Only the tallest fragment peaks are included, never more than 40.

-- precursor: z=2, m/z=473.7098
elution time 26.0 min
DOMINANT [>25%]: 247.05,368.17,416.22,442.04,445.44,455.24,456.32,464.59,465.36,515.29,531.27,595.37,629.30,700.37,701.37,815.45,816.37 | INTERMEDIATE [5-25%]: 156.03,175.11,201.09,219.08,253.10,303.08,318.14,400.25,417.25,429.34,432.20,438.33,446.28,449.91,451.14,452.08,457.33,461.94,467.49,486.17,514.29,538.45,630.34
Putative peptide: MDANVLM[Oxidation]H (confidence 99%)
Mods: oxidation on M7 | Bond coverage: 7 of 7 | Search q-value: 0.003 | Neutral mass: 945.405 Da | Peptide ends: one end was not made by the enzyme | Residues whose order the peaks leave open: none
Labelled peaks:
156.03 y(1)
219.08 a(2)
247.05 b(2)
303.08 y(2)
318.14 b(3)
416.22 y(3)
417.25 y(3)+i
432.20 b(4)
464.59 precursor-H2O²⁺
514.29 b(5)-NH3
515.29 y(4)
531.27 b(5)
629.30 y(5)
630.34 y(5)+i
700.37 y(6)
701.37 y(6)+i
815.45 y(7)
816.37 y(7)+i

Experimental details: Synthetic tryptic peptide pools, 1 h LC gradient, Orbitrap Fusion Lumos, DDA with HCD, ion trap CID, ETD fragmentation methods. Conditions of this sample: run type: standard; material: synthetic tryptic peptide pool. MS/MS fragmentation: CID. Fragments were measured at unit resolution, so match them within 0.5 m/z. Origin: chemical peptide synthesis.